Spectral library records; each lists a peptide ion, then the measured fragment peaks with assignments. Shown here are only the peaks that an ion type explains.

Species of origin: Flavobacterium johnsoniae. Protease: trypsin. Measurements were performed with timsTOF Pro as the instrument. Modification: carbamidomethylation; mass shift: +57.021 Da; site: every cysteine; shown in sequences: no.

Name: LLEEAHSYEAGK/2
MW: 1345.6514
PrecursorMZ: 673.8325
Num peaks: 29
227.177 3 b2+
251.101 3 int(SY)
275.170 4 y3+
328.223 2 a3+
356.216 7 b3+
386.206 2 y4-H2O+
404.218 2 y4+
443.216 3 int(LEEA)
457.262 2 a4+
485.257 4 b4+
536.755 3 b9++
538.290 2 b5-H2O+
560.747 13 y10++
567.281 10 y5+
608.285 3 y11-H2O++
654.304 19 y6+
665.362 2 a6+
693.359 17 b6+
773.367 2 y7-H2O+
791.366 14 y7+
862.403 16 y8+
973.444 2 y9-H2O+
991.443 5 y9+
992.439 7 y9+ M+1
1072.505 2 b9+
1102.480 4 y10-H2O+
1120.492 27 y10+
1233.573 23 y11+
1346.661 100 precursor+
Estimated probability: 99%

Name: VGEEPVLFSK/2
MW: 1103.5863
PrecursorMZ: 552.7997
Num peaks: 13
234.143 18 y2+
286.138 10 b3+
381.213 22 y3+
397.174 23 b4-H2O+
415.183 23 b4+
543.797 10 precursor-H2O++
690.420 100 y6+
802.439 8 y7-NH3+
819.462 94 y7+
930.496 9 y8-H2O+
948.496 58 y8+
1005.528 63 y9+
1006.527 75 y9+ M+1
Estimated probability: 99%

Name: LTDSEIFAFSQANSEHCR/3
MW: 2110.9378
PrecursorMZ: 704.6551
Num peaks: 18
332.105 17 int(DSE)
399.188 11 b4-H2O+
417.197 9 b4+
437.188 9 y7++
518.242 8 a5+
544.724 13 y9++
546.237 20 b5+
601.249 7 y4+
631.323 8 a6+
659.327 13 b6+
718.812 10 y12-NH3++
783.858 31 y13++
802.314 15 y6+
806.396 8 b7+
891.886 11 y15++
1235.521 37 y10+
1453.630 100 y12+
1897.806 84 y16+
Estimated probability: 99%